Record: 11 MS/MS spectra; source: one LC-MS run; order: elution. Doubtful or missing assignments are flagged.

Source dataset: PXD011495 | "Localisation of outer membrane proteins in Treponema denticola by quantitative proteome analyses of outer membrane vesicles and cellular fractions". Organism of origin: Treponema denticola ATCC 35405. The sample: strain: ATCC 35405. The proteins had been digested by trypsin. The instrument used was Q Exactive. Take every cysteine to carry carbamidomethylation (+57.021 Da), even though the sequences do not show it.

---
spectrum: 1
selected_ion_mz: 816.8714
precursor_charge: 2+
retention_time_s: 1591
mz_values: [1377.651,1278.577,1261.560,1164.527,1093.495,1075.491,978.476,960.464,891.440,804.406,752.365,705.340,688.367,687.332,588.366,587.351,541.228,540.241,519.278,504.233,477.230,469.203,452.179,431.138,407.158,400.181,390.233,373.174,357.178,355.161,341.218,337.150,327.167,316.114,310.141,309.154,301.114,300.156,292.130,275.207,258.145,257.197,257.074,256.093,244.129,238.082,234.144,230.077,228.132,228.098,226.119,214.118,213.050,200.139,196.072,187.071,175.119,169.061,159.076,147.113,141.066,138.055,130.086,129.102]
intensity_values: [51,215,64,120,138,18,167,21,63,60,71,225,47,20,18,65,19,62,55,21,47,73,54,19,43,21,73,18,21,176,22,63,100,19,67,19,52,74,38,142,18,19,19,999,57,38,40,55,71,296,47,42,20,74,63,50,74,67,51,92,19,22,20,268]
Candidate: (+26)-DNVNADSSVGEEDKK - likely
Peak annotations:
256.093 → b2
228.098 → a2
129.102 → y1-H2O
705.340 → y6
1278.577 → y12
355.161 → b3
978.476 → y9
275.207 → y2
1093.495 → y10
1164.527 → y11
327.167 → a3
147.113 → y1
469.203 → b4
390.233 → y3
1261.560 → y12-NH3
891.440 → y8
337.150 → b3-H2O
540.241 → b5
804.406 → y7
244.129 → DK internal
519.278 → y4
452.179 → b4-NH3
301.114 → NAD internal
159.076 → AD-CO internal
1377.651 → y13
187.071 → AD internal
214.118 → NV internal
238.082 → b2-H2O
400.181 → VNAD internal
960.464 → y9-H2O
687.332 → y6-H2O
130.086 → y1-NH3
316.114 → GEE internal
431.138 → GEED internal
257.197 → y2-H2O
1075.491 → y10-H2O
373.174 → EDK internal

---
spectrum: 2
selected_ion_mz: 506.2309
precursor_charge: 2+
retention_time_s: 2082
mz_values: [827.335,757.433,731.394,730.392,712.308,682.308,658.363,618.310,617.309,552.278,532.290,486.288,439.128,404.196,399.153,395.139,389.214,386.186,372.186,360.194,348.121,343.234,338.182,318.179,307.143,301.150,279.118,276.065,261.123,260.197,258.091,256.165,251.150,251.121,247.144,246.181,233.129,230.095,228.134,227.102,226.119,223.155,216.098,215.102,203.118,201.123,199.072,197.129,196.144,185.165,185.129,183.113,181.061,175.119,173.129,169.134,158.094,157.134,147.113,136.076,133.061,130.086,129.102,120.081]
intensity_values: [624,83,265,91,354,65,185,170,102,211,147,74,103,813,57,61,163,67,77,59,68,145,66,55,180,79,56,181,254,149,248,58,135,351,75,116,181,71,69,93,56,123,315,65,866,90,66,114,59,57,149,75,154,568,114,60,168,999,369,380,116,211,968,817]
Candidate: AIDCYAE(me)R - very likely
Modifications: methylation on E7
Chemical formula: C42H66N12O15S
Peak annotations:
157.134 → a2
827.335 → y6
175.119 → y1
136.076 → imm Y
712.308 → y5
552.278 → y4
158.094 → y1-NH3
389.214 → y3
185.129 → b2
439.128 → DCY internal
301.150 → y2-NH3
372.186 → y3-NH3
395.139 → CYA internal
318.179 → y2

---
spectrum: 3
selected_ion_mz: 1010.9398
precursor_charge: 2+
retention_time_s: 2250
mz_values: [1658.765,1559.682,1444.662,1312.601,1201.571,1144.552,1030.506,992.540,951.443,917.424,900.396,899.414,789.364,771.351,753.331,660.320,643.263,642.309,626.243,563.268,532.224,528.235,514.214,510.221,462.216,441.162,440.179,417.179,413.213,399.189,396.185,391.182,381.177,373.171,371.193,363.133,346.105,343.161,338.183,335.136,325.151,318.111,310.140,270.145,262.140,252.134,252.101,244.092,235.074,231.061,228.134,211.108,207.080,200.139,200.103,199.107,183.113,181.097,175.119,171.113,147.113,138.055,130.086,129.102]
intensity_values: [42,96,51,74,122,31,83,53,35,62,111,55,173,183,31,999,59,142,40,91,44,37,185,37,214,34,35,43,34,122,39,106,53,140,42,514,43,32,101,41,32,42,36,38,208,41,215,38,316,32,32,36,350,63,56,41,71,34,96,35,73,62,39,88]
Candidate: M(diox)AQVDDQGNLQEPTAEDK - very likely
Modifications: dioxidation on M1
Chemical formula: C80H129N23O36S
Peak annotations:
660.320 → y6
363.133 → b3
207.080 → a2
235.074 → b2
462.216 → y4
262.140 → y2
514.214 → PTAED internal
771.351 → y7-H2O
789.364 → y7
642.309 → y6-H2O
373.171 → y3-H2O
1201.571 → y11
399.189 → EPTA internal
900.396 → y8-NH3
391.182 → y3
1559.682 → b14
563.268 → y5
129.102 → y1-H2O
1030.506 → y9
1312.601 → y12-NH3
147.113 → y1
200.139 → QV-CO internal
917.424 → y8
200.103 → AQ internal
899.414 → y8-H2O
1444.662 → y13
346.105 → b3-NH3
1658.765 → y15
371.193 → LQE internal
199.107 → PT internal
252.134 → PTA-H2O internal
335.136 → a3
130.086 → y1-NH3
244.092 → DQ internal
270.145 → PTA internal
171.113 → PT-CO internal
181.097 → PT-H2O internal
413.213 → QGNL internal
228.134 → QV internal
231.061 → DD internal
343.161 → QVD internal
1144.552 → y10

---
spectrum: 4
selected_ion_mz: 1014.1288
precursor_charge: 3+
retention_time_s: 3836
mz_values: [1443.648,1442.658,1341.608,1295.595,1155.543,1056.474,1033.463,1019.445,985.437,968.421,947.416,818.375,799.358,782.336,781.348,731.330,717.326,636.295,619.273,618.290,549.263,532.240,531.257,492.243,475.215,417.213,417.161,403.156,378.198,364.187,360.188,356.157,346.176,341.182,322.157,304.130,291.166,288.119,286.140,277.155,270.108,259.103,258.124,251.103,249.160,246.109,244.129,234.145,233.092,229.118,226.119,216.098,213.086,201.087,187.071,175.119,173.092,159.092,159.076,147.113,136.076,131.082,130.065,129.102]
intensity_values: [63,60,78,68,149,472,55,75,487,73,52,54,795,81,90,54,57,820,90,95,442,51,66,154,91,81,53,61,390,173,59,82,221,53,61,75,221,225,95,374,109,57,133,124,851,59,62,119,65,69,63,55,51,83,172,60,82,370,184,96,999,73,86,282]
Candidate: LYSASGATDKWDTAETGEVAWYSGNSGSK as its M+2 isotope - near certain
Modifications: none
Chemical formula: C132H192N34O49
Peak annotations:
136.076 → imm Y
249.160 → a2
636.295 → y7
799.358 → y8
985.437 → y9
1056.474 → y10
549.263 → y6
378.198 → y4
277.155 → b2
159.092 → imm W
129.102 → y1-H2O
288.119 → ATD internal
291.166 → y3
346.176 → b3-H2O
159.076 → SA internal
364.187 → b3
187.071 → GE internal
492.243 → y5
1155.543 → y11
258.124 → AW internal
251.103 → YS internal
234.145 → y2
270.108 → ATD-H2O internal
147.113 → y1
286.140 → GEV internal
618.290 → y7-H2O
475.215 → y5-NH3
619.273 → y7-NH3
781.348 → y8-H2O
201.087 → AE internal
173.092 → AT internal
417.213 → b4-H2O
782.336 → y8-NH3
1341.608 → y13
131.082 → SA-CO internal
229.118 → EV internal
1295.595 → b12
531.257 → y6-H2O
233.092 → YS-H2O internal
244.129 → DK internal
1442.658 → y14
246.109 → SAS internal
360.188 → y4-H2O
259.103 → SGN internal
216.098 → ASG internal
417.161 → DTAE internal
532.240 → y6-NH3

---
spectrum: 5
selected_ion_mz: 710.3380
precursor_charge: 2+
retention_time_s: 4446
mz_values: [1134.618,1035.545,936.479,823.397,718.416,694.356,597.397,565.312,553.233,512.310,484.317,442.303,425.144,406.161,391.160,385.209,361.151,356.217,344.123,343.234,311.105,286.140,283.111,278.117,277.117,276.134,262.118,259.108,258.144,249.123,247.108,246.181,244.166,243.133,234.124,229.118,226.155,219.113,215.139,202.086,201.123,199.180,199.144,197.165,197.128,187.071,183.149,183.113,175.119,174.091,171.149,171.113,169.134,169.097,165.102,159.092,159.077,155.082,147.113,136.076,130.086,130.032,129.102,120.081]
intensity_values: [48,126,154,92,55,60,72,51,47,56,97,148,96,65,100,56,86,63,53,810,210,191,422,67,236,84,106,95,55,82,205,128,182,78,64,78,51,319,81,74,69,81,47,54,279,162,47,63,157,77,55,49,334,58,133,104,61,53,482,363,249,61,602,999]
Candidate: M(ox)YNFEFEVPVK as its M+1 isotope - near certain
Modifications: oxidation on M1
Chemical formula: C67H95N13O19S
Peak annotations:
120.081 → imm F
343.234 → y3
129.102 → y1-H2O
147.113 → y1
283.111 → a2
136.076 → imm Y
169.134 → VP-CO internal
197.128 → VP internal
130.086 → y1-NH3
277.117 → FE internal
311.105 → b2
247.108 → b2-CH4SO
442.303 → y4
246.181 → y2
262.118 → NF internal
391.160 → NFE internal
425.144 → b3
259.108 → FE-H2O internal
361.151 → b3-CH4SO
249.123 → FE-CO internal
229.118 → EV internal
201.123 → EV-CO internal
406.161 → EFE internal
234.124 → NF-CO internal
718.416 → y6
553.233 → FEFE internal

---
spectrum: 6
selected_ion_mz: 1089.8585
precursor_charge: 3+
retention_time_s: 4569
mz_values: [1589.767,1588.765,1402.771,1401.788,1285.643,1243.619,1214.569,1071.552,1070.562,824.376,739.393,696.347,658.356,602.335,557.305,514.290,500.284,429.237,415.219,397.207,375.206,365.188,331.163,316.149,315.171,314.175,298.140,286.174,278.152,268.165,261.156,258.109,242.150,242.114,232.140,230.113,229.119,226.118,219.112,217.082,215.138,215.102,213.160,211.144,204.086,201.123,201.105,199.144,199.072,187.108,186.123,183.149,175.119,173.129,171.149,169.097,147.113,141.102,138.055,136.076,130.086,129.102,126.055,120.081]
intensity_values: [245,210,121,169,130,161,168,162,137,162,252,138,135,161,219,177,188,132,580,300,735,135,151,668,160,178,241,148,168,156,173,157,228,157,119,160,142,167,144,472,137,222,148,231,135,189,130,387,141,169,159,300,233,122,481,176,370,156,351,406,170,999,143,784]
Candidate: VVSEVLESNGSSSMATVCSGTLSMLHAGVPMK as its M+2 isotope - likely; alternatively VVSEVLESN(deam)GSSSMATVCSGTLSMLHAGVPMK as its M+1 isotope - long shot
Peak annotations (best match):
129.102 → y1-H2O
375.206 → y3
316.149 → VSE internal
415.219 → b4
171.149 → a2
199.144 → b2
147.113 → y1
397.207 → b4-H2O
739.393 → y7
1589.767 → y15+i
298.140 → VSE-H2O internal
1588.765 → y15
514.290 → b5
130.086 → y1-NH3
278.152 → y2
602.335 → y6
268.165 → b3-H2O
286.174 → b3
429.237 → SEVL internal

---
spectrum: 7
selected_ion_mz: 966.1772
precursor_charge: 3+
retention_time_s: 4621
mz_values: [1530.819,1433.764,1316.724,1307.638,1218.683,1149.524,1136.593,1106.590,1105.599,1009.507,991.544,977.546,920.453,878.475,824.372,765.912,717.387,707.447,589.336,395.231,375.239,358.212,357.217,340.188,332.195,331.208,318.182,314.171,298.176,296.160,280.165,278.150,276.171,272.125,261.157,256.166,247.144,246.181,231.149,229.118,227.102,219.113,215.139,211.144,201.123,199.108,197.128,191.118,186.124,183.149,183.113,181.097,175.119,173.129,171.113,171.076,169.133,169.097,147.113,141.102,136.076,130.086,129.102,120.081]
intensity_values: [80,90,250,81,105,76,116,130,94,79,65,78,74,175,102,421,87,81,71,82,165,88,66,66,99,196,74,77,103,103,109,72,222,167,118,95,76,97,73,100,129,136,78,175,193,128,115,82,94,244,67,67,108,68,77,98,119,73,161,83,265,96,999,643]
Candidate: EVLTAIHNINLITSQVNDGSAEMLAGGK as its M+1 isotope - very likely
Modifications: none
Chemical formula: C123H207N35O43S
Peak annotations:
129.102 → y1-H2O
201.123 → a2
878.475 → b8
147.113 → y1
261.157 → y3
1218.683 → b11
229.118 → b2
332.195 → y4
130.086 → y1-NH3
186.124 → y2-H2O
1105.599 → b10
1009.507 → y20^2
1149.524 → y12
920.453 → y10
991.544 → b9

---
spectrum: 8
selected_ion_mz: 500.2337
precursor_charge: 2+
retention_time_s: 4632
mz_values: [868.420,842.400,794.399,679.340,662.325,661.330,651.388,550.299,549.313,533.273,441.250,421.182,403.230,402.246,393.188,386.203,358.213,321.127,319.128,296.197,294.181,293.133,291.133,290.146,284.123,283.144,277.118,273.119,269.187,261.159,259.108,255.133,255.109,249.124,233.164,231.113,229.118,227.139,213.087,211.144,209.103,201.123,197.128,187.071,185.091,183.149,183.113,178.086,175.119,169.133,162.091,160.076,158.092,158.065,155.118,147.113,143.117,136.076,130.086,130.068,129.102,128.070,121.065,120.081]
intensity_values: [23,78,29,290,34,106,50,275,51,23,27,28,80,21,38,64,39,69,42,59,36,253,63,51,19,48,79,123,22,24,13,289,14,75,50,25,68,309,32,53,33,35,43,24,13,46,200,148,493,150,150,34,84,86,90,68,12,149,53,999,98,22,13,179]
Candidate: (+26)-MYEFLDR - very likely
Modifications: an acetaldehyde adduct on the N-terminus
Peak annotations:
130.068 → a1
175.119 → y1
679.340 → y5
550.299 → y4
293.133 → a2
120.081 → imm F
136.076 → imm Y
273.119 → y2-NH3
661.330 → y5-H2O
158.065 → b1
158.092 → y1-NH3
403.230 → y3
277.118 → EF internal
842.400 → y6
249.124 → EF-CO internal
321.127 → b2
229.118 → LD internal
386.203 → y3-NH3
290.146 → y2
233.164 → FL-CO internal
201.123 → LD-CO internal
261.159 → FL internal
533.273 → y4-NH3
259.108 → EF-H2O internal

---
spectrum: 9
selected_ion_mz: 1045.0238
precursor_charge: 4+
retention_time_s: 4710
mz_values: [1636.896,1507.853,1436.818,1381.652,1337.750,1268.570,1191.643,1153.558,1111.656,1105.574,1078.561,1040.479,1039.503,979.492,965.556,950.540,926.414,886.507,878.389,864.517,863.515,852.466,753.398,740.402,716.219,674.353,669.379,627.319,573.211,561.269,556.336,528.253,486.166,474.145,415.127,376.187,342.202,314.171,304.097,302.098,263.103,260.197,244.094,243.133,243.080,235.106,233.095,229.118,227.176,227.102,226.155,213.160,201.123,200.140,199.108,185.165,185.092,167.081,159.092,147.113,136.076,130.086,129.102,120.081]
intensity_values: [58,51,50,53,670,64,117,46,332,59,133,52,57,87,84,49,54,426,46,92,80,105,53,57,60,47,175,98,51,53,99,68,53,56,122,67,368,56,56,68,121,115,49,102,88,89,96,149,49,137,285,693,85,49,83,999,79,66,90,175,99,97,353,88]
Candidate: IVEMGDADDVIDNPMHPYTQALIEAVPEPKPGMLEVIK as its M+2 isotope - likely; alternatively IVEMGDADDVIDN(deam)PMHPYTQALIEAVPEPKPGMLEVIK as its M+1 isotope - long shot
Peak annotations (best match):
185.165 → a2
213.160 → b2
1337.750 → y12
886.507 → y8
342.202 → b3
129.102 → y1-H2O
1111.656 → y10
226.155 → PK internal
669.379 → y12^2
147.113 → y1
229.118 → VE internal
227.102 → PE internal
260.197 → y2
243.133 → IE internal
136.076 → imm Y
556.336 → y10^2
627.319 → PGMLEV internal
130.086 → y1-NH3
201.123 → VE-CO internal
199.108 → PE-CO internal
302.098 → DAD internal
1636.896 → y15
304.097 → MGD internal
314.171 → IEA internal
561.269 → PYTQA internal
1507.853 → y14
1436.818 → y13
227.176 → LI internal
244.094 → GDA internal
674.353 → PYTQAL internal

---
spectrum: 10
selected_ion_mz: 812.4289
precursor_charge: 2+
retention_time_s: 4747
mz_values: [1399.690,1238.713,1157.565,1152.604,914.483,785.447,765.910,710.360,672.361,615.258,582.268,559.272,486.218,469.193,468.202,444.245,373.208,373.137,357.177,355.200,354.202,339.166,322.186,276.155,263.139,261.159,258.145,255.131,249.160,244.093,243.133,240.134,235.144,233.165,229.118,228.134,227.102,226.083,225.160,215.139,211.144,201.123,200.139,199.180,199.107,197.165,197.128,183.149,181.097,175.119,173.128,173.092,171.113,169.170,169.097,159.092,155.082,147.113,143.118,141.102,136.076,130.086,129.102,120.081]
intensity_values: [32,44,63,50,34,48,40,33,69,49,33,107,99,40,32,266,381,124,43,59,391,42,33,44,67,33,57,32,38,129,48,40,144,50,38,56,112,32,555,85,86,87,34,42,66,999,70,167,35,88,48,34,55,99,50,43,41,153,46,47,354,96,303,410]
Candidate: (+26)-VVEINEELLDAPEK - very likely
Modifications: an acetaldehyde adduct on the N-terminus
Peak annotations:
197.165 → a2
225.160 → b2
354.202 → b3
373.208 → y3
129.102 → y1-H2O
444.245 → y4
147.113 → y1
244.093 → NE internal
373.137 → NEE internal
227.102 → PE internal
559.272 → y5
486.218 → EINE internal
130.086 → y1-NH3
201.123 → VE-CO internal
215.139 → EI-CO internal
672.361 → y6
199.107 → PE-CO internal
1157.565 → y10
355.200 → y3-H2O
258.145 → y2-H2O
228.134 → IN internal
169.097 → AP internal
243.133 → EI internal
785.447 → y7
141.102 → AP-CO internal
276.155 → y2
357.177 → EIN internal
339.166 → EIN-H2O internal
229.118 → VE internal
200.139 → IN-CO internal
914.483 → y8
226.083 → NE-H2O internal
1399.690 → y12

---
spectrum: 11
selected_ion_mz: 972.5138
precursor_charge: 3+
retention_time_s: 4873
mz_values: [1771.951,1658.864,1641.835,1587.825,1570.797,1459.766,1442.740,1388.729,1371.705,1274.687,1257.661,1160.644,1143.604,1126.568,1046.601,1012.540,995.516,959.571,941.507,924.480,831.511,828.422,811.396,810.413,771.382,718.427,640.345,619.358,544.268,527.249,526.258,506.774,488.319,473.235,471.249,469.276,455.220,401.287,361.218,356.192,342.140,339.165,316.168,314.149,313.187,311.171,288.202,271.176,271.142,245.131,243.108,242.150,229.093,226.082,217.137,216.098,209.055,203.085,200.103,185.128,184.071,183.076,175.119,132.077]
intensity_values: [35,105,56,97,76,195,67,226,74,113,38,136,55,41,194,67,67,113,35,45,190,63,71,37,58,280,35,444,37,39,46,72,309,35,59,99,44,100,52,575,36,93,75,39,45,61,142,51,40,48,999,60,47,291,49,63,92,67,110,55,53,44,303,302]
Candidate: NQILSNTGIAMLAQANNNSQLVMSLLR as its M+1 isotope - near certain
Modifications: none
Chemical formula: C122H212N38O40S2
Peak annotations:
243.108 → b2
356.192 → b3
619.358 → y5
488.319 → y4
175.119 → y1
226.082 → b2-NH3
718.427 → y6
1388.729 → y12
1459.766 → y13
1046.601 → y9
831.511 → y7
288.202 → y2
1160.644 → y10
1274.687 → y11
959.571 → y8
200.103 → AQ internal
1658.864 → y15
401.287 → y3
469.276 → b4
1587.825 → y14
339.165 → b3-NH3
1570.797 → y14-NH3
316.168 → IAM internal
1371.705 → y12-NH3
811.396 → b8-NH3
203.085 → AM internal
995.516 → b10-NH3
1442.740 → y13-NH3
1012.540 → b10
216.098 → NT internal
828.422 → b8
242.150 → QI internal
1641.835 → y15-NH3
185.128 → IA internal
271.176 → y2-NH3
217.137 → ML-CO internal
245.131 → ML internal
229.093 → NN internal
924.480 → b9-NH3
313.187 → LAQ internal
271.142 → AQA internal
1257.661 → y11-NH3
810.413 → b8-H2O
1771.951 → y16
941.507 → b9